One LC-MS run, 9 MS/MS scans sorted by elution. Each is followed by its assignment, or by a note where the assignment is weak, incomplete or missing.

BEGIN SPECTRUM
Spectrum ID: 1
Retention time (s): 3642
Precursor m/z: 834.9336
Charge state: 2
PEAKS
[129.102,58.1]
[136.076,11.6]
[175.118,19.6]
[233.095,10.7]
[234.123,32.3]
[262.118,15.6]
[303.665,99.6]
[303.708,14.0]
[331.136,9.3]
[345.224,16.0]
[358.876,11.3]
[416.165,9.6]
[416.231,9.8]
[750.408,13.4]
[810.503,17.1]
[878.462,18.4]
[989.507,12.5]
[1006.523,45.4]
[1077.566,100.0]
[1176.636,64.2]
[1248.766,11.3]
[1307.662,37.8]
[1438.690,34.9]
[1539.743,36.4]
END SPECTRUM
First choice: KTMMVAQQLYEGIR at M+1
Certainty: 0.99
Calculated monoisotopic mass: 1666.8535 Da
Backbone bonds with an ion: 10 of 13
Species: Streptococcus mutans
Residues the ladder does not order: L9-E11, G12-I13
Annotation: y9 1077.566 | y10 1176.636 | y8 1006.523 | y11 1307.662 | y13 1539.743 | y12 1438.690 | y1 175.118 | y7 878.462 | y3 345.224 | y6 750.408 | y8-NH3 989.507 | imm(Y) 136.076 | int TM 233.095

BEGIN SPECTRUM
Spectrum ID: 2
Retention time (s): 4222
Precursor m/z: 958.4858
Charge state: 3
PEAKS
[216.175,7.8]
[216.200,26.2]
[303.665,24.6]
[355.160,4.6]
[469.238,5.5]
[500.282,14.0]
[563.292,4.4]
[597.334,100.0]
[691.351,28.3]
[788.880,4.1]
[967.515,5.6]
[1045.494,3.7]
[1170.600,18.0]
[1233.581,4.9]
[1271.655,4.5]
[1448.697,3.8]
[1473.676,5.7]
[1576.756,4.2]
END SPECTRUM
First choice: TRSFAQPQESTTLESQLEQLPPQQK at M+2
Certainty: 0.80
Alternative assignments: TRSFAQPQESTTLESQ[+0.9840]LEQLPPQQK at M+1 (0.10)
The extra dalton could be deamidation or an isotope peak.
Species: Streptococcus mutans
Annotation (first sequence): y5 597.334 | b6 691.351 | y4 500.282 | y8 967.515 | b11 1233.581 | int PQE 355.160 | b5 563.292 | b14 1576.756 | b14^2+ 788.880 | b9 1045.494

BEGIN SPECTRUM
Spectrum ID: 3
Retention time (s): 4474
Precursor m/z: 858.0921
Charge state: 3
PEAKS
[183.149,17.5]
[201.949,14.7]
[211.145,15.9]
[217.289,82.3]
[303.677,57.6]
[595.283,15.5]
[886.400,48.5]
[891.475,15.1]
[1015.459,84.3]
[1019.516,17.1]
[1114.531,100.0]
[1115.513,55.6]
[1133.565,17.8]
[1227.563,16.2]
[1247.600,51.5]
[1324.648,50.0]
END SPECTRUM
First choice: SSVGLRGYAQNNPIVEYQSEGFR at M+1
Certainty: 0.90
Calculated monoisotopic mass: 2570.2514 Da
Backbone bonds with an ion: 8 of 22
Species: Streptococcus mutans
Residues the ladder does not order: S1-A9, P13-I14, Y17-Q18, S19-R23
Annotation: y9 1114.531 | y8 1015.459 | b12 1247.600 | y11 1324.648 | y7 886.400 | b11 1133.565 | int PI-CO 183.149 | b10 1019.516 | int PI 211.145 | y5 595.283 | b9 891.475

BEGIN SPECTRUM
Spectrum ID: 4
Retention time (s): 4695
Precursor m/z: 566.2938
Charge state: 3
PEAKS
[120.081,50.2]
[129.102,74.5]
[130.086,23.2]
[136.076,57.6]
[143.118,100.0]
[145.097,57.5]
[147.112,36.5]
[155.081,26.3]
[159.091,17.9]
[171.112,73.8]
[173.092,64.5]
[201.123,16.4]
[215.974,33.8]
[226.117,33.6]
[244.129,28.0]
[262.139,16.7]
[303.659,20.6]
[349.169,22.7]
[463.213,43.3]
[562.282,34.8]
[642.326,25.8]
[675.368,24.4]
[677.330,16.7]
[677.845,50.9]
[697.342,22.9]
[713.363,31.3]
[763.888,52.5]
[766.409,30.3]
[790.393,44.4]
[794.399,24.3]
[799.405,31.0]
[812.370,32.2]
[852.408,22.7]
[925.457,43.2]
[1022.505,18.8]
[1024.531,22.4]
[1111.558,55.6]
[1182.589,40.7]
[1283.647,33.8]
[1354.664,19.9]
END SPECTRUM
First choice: VATAATASVLDIVNSDK + a sodium ion in place of a proton (+21.982 Da) (site open)
Certainty: 0.90
Species: Streptococcus mutans
Annotation: a2 143.118 | y1-H2O 129.102 | b2 171.112 | int AT 173.092 | int AT-CO 145.097 | y10 1111.558 | y15^2+ 763.888 | y13^2+ 677.845 | y16-H2O^2+ 790.393 | y4 463.213 | y8 925.457 | y11 1182.589 | y1 147.112 | y5 562.282 | y12 1283.647 | y7 812.370 | y14^2+ 713.363 | y16^2+ 799.405 | y2-H2O 244.129 | int AT-H2O 155.081 | y12^2+ 642.326 | y6 675.368 | y1-NH3 130.086 | y3 349.169 | y9 1024.531 | y13 1354.664 | b11 1022.505 | y2 262.139

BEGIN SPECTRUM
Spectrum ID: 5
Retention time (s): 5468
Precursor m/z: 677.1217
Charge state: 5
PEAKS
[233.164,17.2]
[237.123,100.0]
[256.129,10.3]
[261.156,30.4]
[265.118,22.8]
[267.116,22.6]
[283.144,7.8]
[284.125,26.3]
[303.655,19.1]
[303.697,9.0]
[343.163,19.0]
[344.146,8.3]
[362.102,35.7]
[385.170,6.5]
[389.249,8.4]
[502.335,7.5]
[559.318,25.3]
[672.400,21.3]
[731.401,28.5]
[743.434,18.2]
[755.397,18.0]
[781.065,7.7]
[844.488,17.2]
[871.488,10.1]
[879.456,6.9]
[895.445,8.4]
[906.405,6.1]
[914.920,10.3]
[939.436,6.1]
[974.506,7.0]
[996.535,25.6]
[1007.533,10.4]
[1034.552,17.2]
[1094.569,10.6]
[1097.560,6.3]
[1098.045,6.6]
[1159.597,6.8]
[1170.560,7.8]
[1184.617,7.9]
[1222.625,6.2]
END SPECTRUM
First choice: DSVTYMDDIFYLNHKAEDQSYINDLKNK at M+2
Certainty: 0.85
Calculated monoisotopic mass: 3378.5714 Da
Backbone bonds with an ion: 8 of 27
Species: Streptococcus mutans
Residues the ladder does not order: D1-D18, N23-D24, N27-K28
Annotation: int MDD 362.102 | y2 261.156 | y6 731.401 | b3-H2O 284.125 | int IND 343.163 | y7 844.488 | y9 1094.569 | y8 1007.533 | y3 389.249 | int DDI 344.146 | y4 502.335 | b4-H2O 385.170 | y10 1222.625

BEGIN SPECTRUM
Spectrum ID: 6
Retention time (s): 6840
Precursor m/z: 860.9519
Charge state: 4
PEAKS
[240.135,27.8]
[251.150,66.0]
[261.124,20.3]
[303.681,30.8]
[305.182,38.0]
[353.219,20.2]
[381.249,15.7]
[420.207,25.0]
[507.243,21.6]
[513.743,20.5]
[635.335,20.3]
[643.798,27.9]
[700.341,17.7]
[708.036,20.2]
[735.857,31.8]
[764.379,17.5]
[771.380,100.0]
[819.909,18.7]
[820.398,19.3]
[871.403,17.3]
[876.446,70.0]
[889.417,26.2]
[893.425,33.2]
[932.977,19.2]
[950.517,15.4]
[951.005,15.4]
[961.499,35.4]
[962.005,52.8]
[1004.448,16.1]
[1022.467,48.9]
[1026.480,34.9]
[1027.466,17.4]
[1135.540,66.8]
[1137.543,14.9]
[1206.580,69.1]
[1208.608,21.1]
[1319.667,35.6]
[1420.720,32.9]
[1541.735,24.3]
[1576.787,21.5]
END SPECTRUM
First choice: HLEFFNTHPYIAAPILGVTLALEEEKSN[+0.9840]GTK
Certainty: 0.98
Calculated monoisotopic mass: 3439.7664 Da
Backbone bonds with an ion: 22 of 30
Species: Streptococcus mutans
Residues the ladder does not order: H1-L2, E3-T7, P9-Y10, G29-K31
Annotation: b13^2+ 771.380 | b15^2+ 876.446 | y11 1206.580 | y10 1135.540 | b2 251.150 | b17^2+ 13C 962.005 | y9 1022.467 | y3 305.182 | y12 1319.667 | b17^2+ 961.499 | b8 1026.480 | y8 893.425 | y13 1420.720 | b12^2+ 735.857 | b10^2+ 643.798 | int AAP 240.135 | b7 889.417 | y4 420.207 | b13 1541.735 | y5 507.243 | y15 1576.787 | b8^2+ 513.743 | int PY 261.124 | y6 635.335 | b19^3+ 708.036 | int IAAP 353.219 | b16^2+ 932.977 | b14^2+ 819.909 | b11^2+ 700.341 | y7 764.379 | b7-H2O 871.403 | y9-H2O 1004.448 | int PILG 381.249 | y18^2+ 950.517

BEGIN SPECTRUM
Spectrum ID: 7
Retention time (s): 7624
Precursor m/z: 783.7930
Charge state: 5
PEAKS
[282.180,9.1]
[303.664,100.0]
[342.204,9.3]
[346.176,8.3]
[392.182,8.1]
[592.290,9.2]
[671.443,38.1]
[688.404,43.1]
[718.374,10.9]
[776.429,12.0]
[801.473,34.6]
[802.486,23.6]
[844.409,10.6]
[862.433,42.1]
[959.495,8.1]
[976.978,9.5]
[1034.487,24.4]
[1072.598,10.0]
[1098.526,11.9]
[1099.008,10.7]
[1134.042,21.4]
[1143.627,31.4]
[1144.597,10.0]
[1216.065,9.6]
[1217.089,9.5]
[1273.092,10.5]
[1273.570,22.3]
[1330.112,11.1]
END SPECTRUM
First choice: SLAQYLDAPIAIIDYAQDDDSSREEGYIIGEVAGKK at M+1
Certainty: 0.90
Calculated monoisotopic mass: 3912.9269 Da
Backbone bonds with an ion: 9 of 35
Species: Streptococcus mutans
Residues the ladder does not order: S1-A8, I10-I13, D14-Y15, D19-I28, G30-K36
Annotation: y7 688.404 | b8 862.433 | y8 801.473 | y19^2+ 1034.487 | y21^2+ 1134.042 | y20^2+ 1098.526 | b8-H2O 844.409 | y23^2+ 1273.092 | y18^2+ 976.978 | int IID 342.204 | int API 282.180 | int YLD 392.182 | b9 959.495

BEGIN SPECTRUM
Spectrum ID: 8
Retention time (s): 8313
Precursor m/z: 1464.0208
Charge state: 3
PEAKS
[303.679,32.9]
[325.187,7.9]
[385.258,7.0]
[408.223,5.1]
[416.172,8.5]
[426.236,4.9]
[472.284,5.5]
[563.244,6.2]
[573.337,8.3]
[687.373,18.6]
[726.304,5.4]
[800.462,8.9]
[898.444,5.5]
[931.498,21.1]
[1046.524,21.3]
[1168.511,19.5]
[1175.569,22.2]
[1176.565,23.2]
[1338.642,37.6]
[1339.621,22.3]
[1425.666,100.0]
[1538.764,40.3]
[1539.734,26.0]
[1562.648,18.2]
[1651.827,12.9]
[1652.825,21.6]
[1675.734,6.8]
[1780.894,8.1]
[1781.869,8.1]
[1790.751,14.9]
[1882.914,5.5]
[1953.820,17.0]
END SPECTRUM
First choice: MFHFYNTNLSSGYIDYPNLTETELISYEDMLNTSLPR at M+1
Certainty: 0.95
Alternative assignments: MFHFYNTNLSSGYIDYPN[+0.9840]LTETELISYEDMLNTSLPR (0.05)
The extra dalton could be deamidation or an isotope peak.
Calculated monoisotopic mass: 4388.0293 Da
Backbone bonds with an ion: 21 of 36
Species: Streptococcus mutans
Residues the ladder does not order: M1-H3, N6-L9, S10-Y13, P17-T22, L35-R37
Annotation (first sequence): y12 1425.666 | y13 1538.764 | y11 1338.642 | y10 13C 1176.565 | y10 1175.569 | y14 13C 1652.825 | y9 1046.524 | y8 931.498 | b9 1168.511 | y6 687.373 | b13 1562.648 | b16 1953.820 | b15 1790.751 | y14 1651.827 | y7 800.462 | b3 416.172 | y5 573.337 | y15 1780.894 | int PNL 325.187 | y3 385.258 | b14 1675.734 | b4 563.244 | y4 472.284 | b5 726.304

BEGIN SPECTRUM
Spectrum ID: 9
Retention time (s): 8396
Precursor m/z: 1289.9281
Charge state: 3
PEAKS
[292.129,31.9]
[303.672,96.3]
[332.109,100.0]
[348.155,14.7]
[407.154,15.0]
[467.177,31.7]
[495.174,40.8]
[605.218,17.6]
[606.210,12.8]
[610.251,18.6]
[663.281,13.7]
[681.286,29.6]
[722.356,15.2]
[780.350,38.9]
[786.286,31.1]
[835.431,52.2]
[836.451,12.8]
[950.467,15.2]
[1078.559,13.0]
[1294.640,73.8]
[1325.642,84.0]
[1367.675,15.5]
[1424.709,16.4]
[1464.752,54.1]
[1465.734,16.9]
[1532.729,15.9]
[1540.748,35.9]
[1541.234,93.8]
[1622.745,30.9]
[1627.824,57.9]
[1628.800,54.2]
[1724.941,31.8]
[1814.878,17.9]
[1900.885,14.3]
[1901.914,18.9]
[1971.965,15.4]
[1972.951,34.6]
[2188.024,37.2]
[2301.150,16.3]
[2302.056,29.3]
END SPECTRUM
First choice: TDDYQYPSYFDAVISEASSVYGISEKDIVNNGYR at M+2
Certainty: 0.90
Calculated monoisotopic mass: 3864.7643 Da
Backbone bonds with an ion: 13 of 33
Species: Streptococcus mutans
Residues the ladder does not order: T1-D3, Q5-Y6, P7-V13, S15-E16, A17-V20, G22-I23, S24-E25, V29-R34
Annotation: b3 332.109 | y11 1294.640 | y14 1627.824 | y13 1464.752 | y7 835.431 | b4 495.174 | y20 2188.024 | y28^2+ 1540.748 | int YQ 292.129 | a4 467.177 | b6 786.286 | int PSYFDA 681.286 | int PSYFD 610.251 | b5-H2O 605.218 | y21 2301.150 | y18 1971.965 | y6 722.356 | y8 950.467 | int DYQ 407.154 | int YPS 348.155 | y9 1078.559 | b5-NH3 606.210

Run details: Species sampled: Streptococcus mutans serotype C. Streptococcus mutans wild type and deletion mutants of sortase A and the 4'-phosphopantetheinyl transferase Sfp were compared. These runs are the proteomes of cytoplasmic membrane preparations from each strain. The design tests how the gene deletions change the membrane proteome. Sample details: material: cytoplasmic membrane; medium: Terleckyj defined medium; genotype: wild type. Digest: trypsin. Which instrument? Q Exactive HF.